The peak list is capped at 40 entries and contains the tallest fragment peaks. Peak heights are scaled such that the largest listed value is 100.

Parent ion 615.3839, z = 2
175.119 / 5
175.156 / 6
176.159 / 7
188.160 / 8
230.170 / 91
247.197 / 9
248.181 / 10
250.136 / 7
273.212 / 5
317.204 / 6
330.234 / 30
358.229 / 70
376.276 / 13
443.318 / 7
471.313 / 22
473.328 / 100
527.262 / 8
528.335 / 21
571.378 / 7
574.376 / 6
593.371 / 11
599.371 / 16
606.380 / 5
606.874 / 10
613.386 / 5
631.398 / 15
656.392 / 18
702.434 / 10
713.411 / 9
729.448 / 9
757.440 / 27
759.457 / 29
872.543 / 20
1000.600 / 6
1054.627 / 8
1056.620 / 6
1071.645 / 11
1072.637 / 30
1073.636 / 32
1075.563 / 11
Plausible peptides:
1. (tmt)-QLGAGTPK(tmt) (0.99)
Monoisotopic mass: 1228.7545 Da
Cleavages seen: 7 of 7
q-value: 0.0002
Protein: SEC14-like protein 2 (SEC14L2, O76054)
Organism: Homo sapiens
Order taken from the database: none
Annotation:
175.119 / 5 [?]
175.156 / 6 [?]
176.159 / 7 [?]
188.160 / 8 [?]
230.170 / 91 [tag ion]
247.197 / 9 [?]
248.181 / 10 [?]
250.136 / 7 [?]
273.212 / 5 [?]
317.204 / 6 [?]
330.234 / 30 [a(1)]
358.229 / 70 [b(1)]
376.276 / 13 [y(1)]
443.318 / 7 [a(2)]
471.313 / 22 [b(2)]
473.328 / 100 [y(2)]
527.262 / 8 [?]
528.335 / 21 [b(3)]
571.378 / 7 [a(4)]
574.376 / 6 [y(3)]
593.371 / 11 [?]
599.371 / 16 [b(4)]
606.380 / 5 [p-H2O(2+)]
606.874 / 10 [p-NH3(2+)]
613.386 / 5 [y(4)-H2O]
631.398 / 15 [y(4)]
656.392 / 18 [b(5)]
702.434 / 10 [y(5)]
713.411 / 9 [?]
729.448 / 9 [a(6)]
757.440 / 27 [b(6)]
759.457 / 29 [y(6)]
872.543 / 20 [y(7)]
1000.600 / 6 [?]
1054.627 / 8 [?]
1056.620 / 6 [?]
1071.645 / 11 [?]
1072.637 / 30 [?]
1073.636 / 32 [?]
1075.563 / 11 [?]

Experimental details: Organism of origin: Homo sapiens. Sample conditions: material: lung tissue; clinical group: never-smoker lung adenocarcinoma without EGFR or ALK alteration; extract: tryptic peptides, high-pH reversed-phase fraction, global proteome; fraction: 9. Cleavage enzyme: trypsin. Mass spectrometer Q Exactive, fragmentation HCD.